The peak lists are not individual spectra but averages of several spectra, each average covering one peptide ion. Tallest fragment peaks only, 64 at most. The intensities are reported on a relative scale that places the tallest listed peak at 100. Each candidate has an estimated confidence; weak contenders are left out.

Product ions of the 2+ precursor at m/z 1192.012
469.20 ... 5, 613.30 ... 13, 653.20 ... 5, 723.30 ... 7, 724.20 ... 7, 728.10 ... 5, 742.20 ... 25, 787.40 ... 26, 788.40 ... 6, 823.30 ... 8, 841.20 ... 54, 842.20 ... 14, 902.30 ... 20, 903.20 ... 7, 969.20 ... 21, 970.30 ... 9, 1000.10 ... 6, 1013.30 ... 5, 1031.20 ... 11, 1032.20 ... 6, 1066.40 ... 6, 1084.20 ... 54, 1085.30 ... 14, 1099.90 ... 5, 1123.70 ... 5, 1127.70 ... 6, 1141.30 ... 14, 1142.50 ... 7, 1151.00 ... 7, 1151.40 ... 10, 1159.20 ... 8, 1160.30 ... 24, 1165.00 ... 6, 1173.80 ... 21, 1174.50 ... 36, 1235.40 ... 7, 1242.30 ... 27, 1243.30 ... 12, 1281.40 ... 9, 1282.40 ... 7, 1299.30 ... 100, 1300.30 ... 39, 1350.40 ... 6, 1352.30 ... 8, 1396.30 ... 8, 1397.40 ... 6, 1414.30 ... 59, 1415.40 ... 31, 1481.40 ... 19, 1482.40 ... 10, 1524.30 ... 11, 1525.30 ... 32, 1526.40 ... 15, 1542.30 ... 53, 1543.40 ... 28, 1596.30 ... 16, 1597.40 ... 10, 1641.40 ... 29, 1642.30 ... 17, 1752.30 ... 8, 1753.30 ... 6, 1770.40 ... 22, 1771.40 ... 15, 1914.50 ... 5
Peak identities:
1299.30 → y11
1414.30 → y12
1084.20 → b10
841.20 → b8
1542.30 → y13
1300.30 → y11 isotope
1525.30 → y13-NH3
1415.40 → y12 isotope
1641.40 → y14
1543.40 → y13 isotope
1242.30 → y10
787.40 → y6
742.20 → b7
1770.40 → y15
969.20 → b9
902.30 → y7
1481.40 → b14
1642.30 → y14 isotope
1596.30 → b15
1771.40 → y15 isotope
1526.40 → y13-NH3 isotope
1141.30 → b11
1085.30 → b10 isotope
842.20 → b8 isotope
613.30 → b6
1243.30 → y10 isotope
1031.20 → y8
1524.30 → y13-H2O
1597.40 → b15 isotope
1482.40 → b14 isotope
1281.40 → y11-H2O
970.30 → b9 isotope
1396.30 → y12-H2O
1752.30 → y15-H2O
823.30 → b8-H2O
1352.30 → b13
724.20 → b7-H2O
903.20 → y7 isotope
1142.50 → b11 isotope
1753.30 → y15-H2O isotope
1032.20 → y8 isotope
788.40 → y6 isotope
1066.40 → b10-H2O
1099.90 → y19++
1013.30 → y8-H2O
469.20 → y3
1914.50 → b18
Rank 1: ALAEEVEVQDGPNEDGNM(ox)FM(ox)R (prob. 99%)
Modifications: oxidation on M18 and oxidation on M20; Formula: C97H151N27O39S2; Calculated monoisotopic mass: 2382.0104 Da; Explained intensity: 84%; Stretches of unproven order: A1-L2, A3-V6, P12-N13, G16-M18, F19-R21

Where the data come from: The sample was taken from Rattus norvegicus. These are CID spectra. Fragment m/z values are accurate only to about 0.5.